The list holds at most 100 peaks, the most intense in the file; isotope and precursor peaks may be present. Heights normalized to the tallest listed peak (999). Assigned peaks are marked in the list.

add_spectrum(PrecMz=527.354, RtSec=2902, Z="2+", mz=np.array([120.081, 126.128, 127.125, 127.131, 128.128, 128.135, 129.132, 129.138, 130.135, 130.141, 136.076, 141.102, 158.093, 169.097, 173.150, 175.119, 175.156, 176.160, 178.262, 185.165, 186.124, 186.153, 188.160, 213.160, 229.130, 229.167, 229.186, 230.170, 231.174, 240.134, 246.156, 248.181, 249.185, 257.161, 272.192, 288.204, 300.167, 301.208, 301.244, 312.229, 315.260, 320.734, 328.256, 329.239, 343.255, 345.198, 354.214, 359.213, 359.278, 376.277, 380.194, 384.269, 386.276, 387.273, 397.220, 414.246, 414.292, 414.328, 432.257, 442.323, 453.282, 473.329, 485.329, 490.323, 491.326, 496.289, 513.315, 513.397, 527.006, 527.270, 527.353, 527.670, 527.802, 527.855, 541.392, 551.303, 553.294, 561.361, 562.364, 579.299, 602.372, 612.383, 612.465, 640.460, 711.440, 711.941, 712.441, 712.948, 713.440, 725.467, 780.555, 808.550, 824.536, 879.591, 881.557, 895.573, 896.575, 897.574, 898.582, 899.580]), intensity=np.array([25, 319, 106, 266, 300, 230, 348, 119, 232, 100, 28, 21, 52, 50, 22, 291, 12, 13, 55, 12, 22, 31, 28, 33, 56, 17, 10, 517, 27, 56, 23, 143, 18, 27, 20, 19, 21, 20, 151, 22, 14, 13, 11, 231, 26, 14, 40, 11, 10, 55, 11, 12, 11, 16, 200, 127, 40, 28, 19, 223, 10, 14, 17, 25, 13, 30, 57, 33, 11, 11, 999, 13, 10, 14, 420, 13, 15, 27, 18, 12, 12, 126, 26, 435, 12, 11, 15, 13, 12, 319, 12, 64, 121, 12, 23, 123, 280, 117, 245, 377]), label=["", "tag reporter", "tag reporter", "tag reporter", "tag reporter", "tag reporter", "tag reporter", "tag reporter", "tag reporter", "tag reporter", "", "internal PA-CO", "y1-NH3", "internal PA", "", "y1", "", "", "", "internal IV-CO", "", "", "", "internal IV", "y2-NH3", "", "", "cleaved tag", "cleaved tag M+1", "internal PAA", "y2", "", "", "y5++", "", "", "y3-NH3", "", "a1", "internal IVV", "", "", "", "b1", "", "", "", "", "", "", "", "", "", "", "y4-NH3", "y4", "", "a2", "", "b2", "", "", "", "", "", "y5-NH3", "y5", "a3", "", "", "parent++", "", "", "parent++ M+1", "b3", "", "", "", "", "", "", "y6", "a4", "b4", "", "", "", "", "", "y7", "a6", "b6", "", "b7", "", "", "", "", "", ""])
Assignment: (tmt)-VIVVPAAR
Certainty: 0.99
Also possible: n/a
Mods: a TMT 6/10/11-plex tag on the N-terminus
Chemical formula: C46[13C]4H89N12[15N]O11
Share of listed intensity explained: 74%
Backbone bonds with an ion: 6 of 7
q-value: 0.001
Measured neutral mass: 1052.693 Da
Order not fixed by the main ion series: P5-A6

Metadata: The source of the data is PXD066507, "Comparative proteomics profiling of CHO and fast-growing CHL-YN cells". The sample derives from Cricetulus griseus. Sample conditions: tmt channels: CHO-K1-IgG cells, CHL-YN-IgG cells, lung tissue (triplicates); fraction: 24. Proteins were proteolysed with trypsin. Fragmentation was carried out by HCD, with Orbitrap Fusion Lumos as the instrument.